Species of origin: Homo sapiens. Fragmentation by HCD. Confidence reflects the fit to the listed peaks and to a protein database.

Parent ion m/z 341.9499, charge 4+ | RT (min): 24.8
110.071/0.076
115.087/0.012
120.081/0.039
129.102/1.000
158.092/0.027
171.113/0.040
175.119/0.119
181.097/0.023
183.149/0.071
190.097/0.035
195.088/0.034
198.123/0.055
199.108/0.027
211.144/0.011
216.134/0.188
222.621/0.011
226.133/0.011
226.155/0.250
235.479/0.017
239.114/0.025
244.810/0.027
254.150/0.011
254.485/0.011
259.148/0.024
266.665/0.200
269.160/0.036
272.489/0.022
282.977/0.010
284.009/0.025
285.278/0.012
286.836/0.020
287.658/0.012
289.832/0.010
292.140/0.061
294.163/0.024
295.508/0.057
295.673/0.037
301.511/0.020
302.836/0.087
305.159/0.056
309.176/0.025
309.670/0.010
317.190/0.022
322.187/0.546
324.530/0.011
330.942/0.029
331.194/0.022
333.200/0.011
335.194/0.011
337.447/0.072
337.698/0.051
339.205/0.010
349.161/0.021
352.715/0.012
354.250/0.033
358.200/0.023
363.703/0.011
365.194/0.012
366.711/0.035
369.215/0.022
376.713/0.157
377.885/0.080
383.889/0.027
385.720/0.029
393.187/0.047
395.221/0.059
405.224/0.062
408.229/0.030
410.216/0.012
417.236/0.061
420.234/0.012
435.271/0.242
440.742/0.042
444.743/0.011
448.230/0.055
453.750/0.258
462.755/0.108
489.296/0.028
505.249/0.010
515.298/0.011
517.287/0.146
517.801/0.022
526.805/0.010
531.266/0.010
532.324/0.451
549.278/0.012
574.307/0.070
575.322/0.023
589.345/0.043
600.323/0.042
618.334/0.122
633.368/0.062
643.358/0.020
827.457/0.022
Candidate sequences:
1. SKPKPGHTPIFR [98%]
PTMs: none | Theoretical neutral mass: 1363.7725 Da | Source protein: Nuclear factor of activated T-cells, cytoplasmic 3 (NFATC3, Q12968) | Residues: 402-413 | Organism: Homo sapiens | Measured neutral mass: 1363.770 Da | Residues the ladder does not order: S1-K2
Explained peaks: y2 (322.19), y4 (532.32), y8-H2O^2+ (453.75), int. KP (226.16), y3 (435.27), y4^2+ (266.67), b2 (216.13), y6-H2O^2+ (376.71), int. PKPGH (517.29), int. PKPGHT (618.33), y1 (175.12), y8^2+ (462.76), immonium H (110.07), prec-H2O^4+ (337.45), int. PI-CO (183.15), y5 (633.37), y7-H2O^2+ (405.22), int. PGH (292.14), b8^2+ (417.24), y2-NH3 (305.16), b2-H2O (198.12), prec-H2O^4+ isotope (337.70), int. PGHT (393.19), immonium F (120.08), b7^2+ (366.71), int. GH (195.09), int. KPK (354.25), b8-H2O^2+ (408.23), y6^2+ (385.72), y1-NH3 (158.09), y10^3+ (383.89), b7^3+ (244.81), b2-NH3 (199.11), int. HT (239.11), b7-NH3^2+ (358.20), y7 (827.46), y5^2+ (317.19), y9-H2O^2+ (517.80), int. KPGH (420.23), int. PI (211.14), y4-NH3 (515.30), y9^2+ (526.81)